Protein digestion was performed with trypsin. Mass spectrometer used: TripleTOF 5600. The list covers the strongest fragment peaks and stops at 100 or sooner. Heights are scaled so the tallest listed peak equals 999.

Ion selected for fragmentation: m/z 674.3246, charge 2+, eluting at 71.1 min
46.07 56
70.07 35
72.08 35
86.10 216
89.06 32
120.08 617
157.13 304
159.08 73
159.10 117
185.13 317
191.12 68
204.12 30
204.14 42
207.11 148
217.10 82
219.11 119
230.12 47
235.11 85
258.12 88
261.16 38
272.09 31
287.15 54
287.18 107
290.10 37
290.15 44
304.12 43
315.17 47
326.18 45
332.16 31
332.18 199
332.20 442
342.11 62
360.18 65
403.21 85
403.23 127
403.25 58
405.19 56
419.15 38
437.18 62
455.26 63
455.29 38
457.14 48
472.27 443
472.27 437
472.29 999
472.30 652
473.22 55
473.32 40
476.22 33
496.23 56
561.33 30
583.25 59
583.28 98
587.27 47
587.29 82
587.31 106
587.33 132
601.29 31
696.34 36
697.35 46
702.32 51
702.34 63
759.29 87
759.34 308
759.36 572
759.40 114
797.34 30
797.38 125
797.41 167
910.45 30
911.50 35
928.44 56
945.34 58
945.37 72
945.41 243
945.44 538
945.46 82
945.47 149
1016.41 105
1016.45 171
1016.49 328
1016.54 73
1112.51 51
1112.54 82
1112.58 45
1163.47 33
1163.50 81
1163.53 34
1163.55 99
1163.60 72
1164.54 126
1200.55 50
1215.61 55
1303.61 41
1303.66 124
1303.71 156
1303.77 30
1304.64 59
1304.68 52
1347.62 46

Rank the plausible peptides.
{"AIFAWGDDPSLR": "99%"}

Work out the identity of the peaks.
70.07 [imm. P] | 86.10 [imm. L/I] | 120.08 [imm. F] | 157.13 [a2] | 185.13 [b2] | 332.20 [b3] | 403.23 [b4] | 405.19 [FAW internal] | 455.26 [y4-17] | 472.29 [y4] | 473.22 [y8(2+)] | 587.31 [y5] | 702.34 [y6] | 759.36 [y7] | 945.44 [y8] | 1016.49 [y9] | 1163.55 [y10] | 1164.54 [y10 13C]

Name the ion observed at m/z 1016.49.
m/z 1016.49 represents y9, namely the last 9 residues (AWGDDPSLR), charge 1+.